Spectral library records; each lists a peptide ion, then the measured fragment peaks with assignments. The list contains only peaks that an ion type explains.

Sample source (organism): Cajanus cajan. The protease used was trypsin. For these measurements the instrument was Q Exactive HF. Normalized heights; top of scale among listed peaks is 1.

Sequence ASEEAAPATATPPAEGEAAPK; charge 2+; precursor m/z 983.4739
169.097(0.05) <int(AP)>
217.082(0.05) <int(SE)>
244.166(0.09) <y2>
259.092(0.05) <int(EE)>
270.109(0.05) <b3-H2O>
270.144(0.07) <int(PAT)>
312.119(0.05) <int(EEA-H2O)>
330.129(0.05) <int(EEA)>
341.182(0.05) <int(APAT)>
346.125(0.07) <int(SEE)>
395.192(0.06) <int(PPAE)>
399.151(0.11) <b4-H2O>
417.161(0.08) <b4>
442.228(0.08) <int(PATAT)>
470.188(0.14) <b5-H2O>
488.199(0.11) <b5>
541.224(0.08) <b6-H2O>
559.235(0.07) <b6>
572.303(0.06) <y6>
581.255(0.07) <int(PPAEGE)>
869.435(0.08) <y9>
948.479(0.05) <y10-H2O>
966.489(1.00) <y10>
1067.535(0.20) <y11>
1138.572(0.11) <y12>
1239.621(0.12) <y13>
1389.704(0.07) <y15-H2O>
1407.710(0.67) <y15>
1478.748(0.06) <y16>
Estimated probability: 99%

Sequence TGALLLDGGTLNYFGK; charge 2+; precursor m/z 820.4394
130.086(0.06) <y1-NH3>
136.076(0.04) <imm. Y>
147.113(0.08) <y1>
159.076(0.40) <b2>
199.181(0.09) <int(LL-CO)>
204.134(0.15) <y2>
227.175(0.11) <int(LL)>
230.114(1.00) <b3>
242.150(0.07) <int(GAL)>
315.203(0.23) <a4>
325.187(0.09) <b4-H2O>
331.125(0.07) <int(DGGT)>
343.198(0.46) <b4>
351.203(0.25) <y3>
428.287(0.13) <a5>
438.271(0.15) <b5-H2O>
456.281(0.22) <b5>
514.266(0.23) <y4>
628.309(0.22) <y5>
741.394(0.10) <y6>
842.439(0.06) <y7>
899.463(0.08) <y8>
956.483(0.37) <y9>
1053.497(0.05) <y10-H2O>
1071.510(0.41) <y10>
1184.596(0.50) <y11>
1297.681(0.18) <y12>
Estimated probability: 99%

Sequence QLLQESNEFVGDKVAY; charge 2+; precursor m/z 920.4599
182.081(0.10) <y1>
214.155(0.85) <a2>
224.139(0.33) <b2-H2O>
225.124(0.10) <b2-NH3>
242.150(1.00) <b2>
258.109(0.17) <int(QE)>
301.150(0.09) <int(GDK)>
331.124(0.09) <int(ESN)>
337.223(0.19) <b3-H2O>
338.207(0.30) <b3-NH3>
355.234(0.64) <b3>
371.191(0.10) <int(LQE)>
400.219(0.71) <int(VGDK)>
465.281(0.17) <b4-H2O>
466.266(0.10) <b4-NH3>
594.325(0.15) <b5-H2O>
595.309(0.20) <y5>
652.329(0.38) <y6>
751.397(0.17) <y7>
785.895(0.09) <b14-NH3²⁺>
924.439(0.25) <b8-H2O>
925.428(0.27) <b8-NH3>
1071.511(0.29) <b9-H2O>
1170.578(0.21) <b10-H2O>
1228.581(0.09) <y11>
1342.626(0.10) <b12-H2O>
1357.625(0.10) <y12>
Estimated probability: 99%

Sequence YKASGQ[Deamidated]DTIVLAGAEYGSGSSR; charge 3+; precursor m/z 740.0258
136.076(0.21) <imm. Y>
175.119(0.13) <y1>
185.165(0.07) <int(IV-CO)>
213.160(0.04) <int(IV)>
242.150(0.03) <int(LAG)>
258.108(0.06) <int(GAE)>
292.166(0.06) <b2>
329.145(0.03) <int(AGAE)>
349.182(0.06) <y3>
406.205(0.13) <y4>
493.237(0.12) <y5>
550.258(0.61) <y6>
713.321(0.64) <y7>
824.355(0.07) <y8-H2O>
834.362(0.10) <b8-H2O>
842.364(0.35) <y8>
852.371(0.17) <b8>
913.403(0.26) <y9>
947.449(0.10) <b9-H2O>
965.458(0.34) <b9>
970.422(1.00) <y10>
1023.448(0.04) <y11-H2O>
1041.459(0.50) <y11>
1064.526(0.31) <b10>
1154.544(0.23) <y12>
1177.613(0.08) <b11>
1253.608(0.07) <y13>
Estimated probability: 90%

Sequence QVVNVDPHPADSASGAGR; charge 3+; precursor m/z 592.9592
169.097(0.02) <int(PA)>
175.119(0.02) <y1>
186.124(0.04) <int(VN-CO)>
200.139(0.12) <a2>
207.124(0.09) <int(PH-CO)>
210.124(0.05) <b2-H2O>
214.119(0.09) <int(VN)>
228.135(0.04) <b2>
235.119(0.37) <int(PH)>
423.235(0.04) <b4-H2O>
444.711(0.08) <y10²⁺>
504.237(0.07) <y11-H2O²⁺>
513.242(0.05) <y11²⁺>
561.769(0.10) <y12²⁺>
605.301(0.15) <y7>
637.330(0.12) <b6-H2O>
720.327(0.07) <y8>
725.837(0.02) <y15²⁺>
775.370(0.02) <y16²⁺>
791.364(0.07) <y9>
888.418(1.00) <y10>
1122.528(0.08) <y12>
Estimated probability: 99%